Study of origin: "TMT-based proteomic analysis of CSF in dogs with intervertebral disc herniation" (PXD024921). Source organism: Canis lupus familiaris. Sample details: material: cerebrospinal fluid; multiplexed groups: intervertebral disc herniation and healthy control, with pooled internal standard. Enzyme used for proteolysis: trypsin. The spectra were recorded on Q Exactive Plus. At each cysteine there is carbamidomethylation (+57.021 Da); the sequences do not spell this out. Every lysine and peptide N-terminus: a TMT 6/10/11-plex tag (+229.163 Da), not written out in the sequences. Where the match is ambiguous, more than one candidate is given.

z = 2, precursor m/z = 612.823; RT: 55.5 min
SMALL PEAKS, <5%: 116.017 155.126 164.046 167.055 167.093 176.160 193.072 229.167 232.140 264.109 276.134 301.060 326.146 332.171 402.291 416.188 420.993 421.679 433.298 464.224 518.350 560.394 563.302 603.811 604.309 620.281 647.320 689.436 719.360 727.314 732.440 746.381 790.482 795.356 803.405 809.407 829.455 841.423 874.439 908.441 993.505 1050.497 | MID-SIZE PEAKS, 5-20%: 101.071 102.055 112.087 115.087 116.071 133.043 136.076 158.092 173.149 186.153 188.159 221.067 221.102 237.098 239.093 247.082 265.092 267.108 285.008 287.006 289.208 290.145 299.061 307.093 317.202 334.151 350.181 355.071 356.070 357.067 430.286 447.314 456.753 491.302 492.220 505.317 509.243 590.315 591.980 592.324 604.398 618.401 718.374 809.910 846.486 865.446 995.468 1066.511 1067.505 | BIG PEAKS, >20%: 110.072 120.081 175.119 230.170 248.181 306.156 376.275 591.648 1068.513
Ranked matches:
1. SICQFQGR 0.90
Monoisotopic mass: 1223.6284 Da; Bonds covered: 7 of 7; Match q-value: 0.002
Ions assigned: y1 +R 175.119; y2 +G 232.140; y6 795.356; y7 +I 908.441; b1 +S 317.202; b2 +I 430.286; b3 +C 590.315; b4 +Q 718.374; b5 +F 865.446; b6 +Q 993.505; y1-NH3 158.092; a1 289.208; a2 402.291; parent-H2O^2 603.811; parent-NH3^2 604.309; imm Q 101.071; imm R-NH3 112.087; imm F 120.081; imm C(cam) 133.043; cleaved tag 230.170